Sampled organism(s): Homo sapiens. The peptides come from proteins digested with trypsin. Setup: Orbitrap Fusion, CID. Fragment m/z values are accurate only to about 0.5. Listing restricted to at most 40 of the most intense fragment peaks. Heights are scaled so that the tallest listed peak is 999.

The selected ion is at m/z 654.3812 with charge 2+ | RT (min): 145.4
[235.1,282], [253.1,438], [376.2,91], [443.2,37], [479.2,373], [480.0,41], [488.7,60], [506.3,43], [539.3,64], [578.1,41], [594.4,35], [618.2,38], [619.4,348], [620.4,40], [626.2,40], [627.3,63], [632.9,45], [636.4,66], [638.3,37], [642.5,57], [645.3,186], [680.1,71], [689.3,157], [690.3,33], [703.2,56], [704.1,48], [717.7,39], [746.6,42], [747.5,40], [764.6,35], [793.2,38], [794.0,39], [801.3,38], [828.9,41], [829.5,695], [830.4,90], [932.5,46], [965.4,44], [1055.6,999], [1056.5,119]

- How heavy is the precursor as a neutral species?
  Taking the proton mass 1.00728 off the m/z and then multiplying by 2 gives 1306.748 Da.

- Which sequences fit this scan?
  * [TMT6plex]-IYIPLPEPH (confidence 98%)

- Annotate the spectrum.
  235.1 (y2-H2O+) | 253.1 (y2+) | 479.2 (y4+) | 480.0 (y4+ isotope) | 506.3 (b2+) | 619.4 (b3+) | 620.4 (b3+ isotope) | 645.3 (precursor-H2O++) | 689.3 (y6+) | 690.3 (y6+ isotope) | 829.5 (b5+) | 830.4 (b5+ isotope) | 965.4 (y8+) | 1055.6 (b7+) | 1056.5 (b7+ isotope)

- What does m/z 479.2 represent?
  The m/z 479.2 peak is y4+, meaning the last 4 residues (PEPH), charge 1+.

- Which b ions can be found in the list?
  b2, b3, b5 and b7.